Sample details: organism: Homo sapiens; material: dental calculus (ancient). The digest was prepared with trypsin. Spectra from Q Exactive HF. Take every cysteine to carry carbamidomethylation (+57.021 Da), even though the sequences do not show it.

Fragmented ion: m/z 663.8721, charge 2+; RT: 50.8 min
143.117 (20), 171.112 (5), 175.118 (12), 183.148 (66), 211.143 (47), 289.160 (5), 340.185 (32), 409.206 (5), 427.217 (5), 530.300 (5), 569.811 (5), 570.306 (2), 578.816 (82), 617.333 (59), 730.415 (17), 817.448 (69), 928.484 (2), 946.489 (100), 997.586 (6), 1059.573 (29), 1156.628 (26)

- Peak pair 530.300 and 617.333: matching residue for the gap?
  The gap equals 87.033 and corresponds to serine (S), which has a residue mass of 87.032.

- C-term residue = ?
  Arginine [R].

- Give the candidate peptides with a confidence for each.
  * GIPLESISQLNR (99%)

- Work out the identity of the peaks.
  143.12 [a(2)], 171.11 [b(2)], 175.12 [y(1)], 183.15 [internal IP-28], 211.14 [internal IP], 289.16 [y(2)], 340.19 [internal PLE], 427.22 [internal PLES], 530.30 [y(4)], 569.81 [y(10)-18^2], 570.31 [y(10)-17^2], 578.82 [y(10)^2], 617.33 [y(5)], 730.42 [y(6)], 817.45 [y(7)], 928.48 [y(8)-18], 946.49 [y(8)], 1059.57 [y(9)], 1156.63 [y(10)]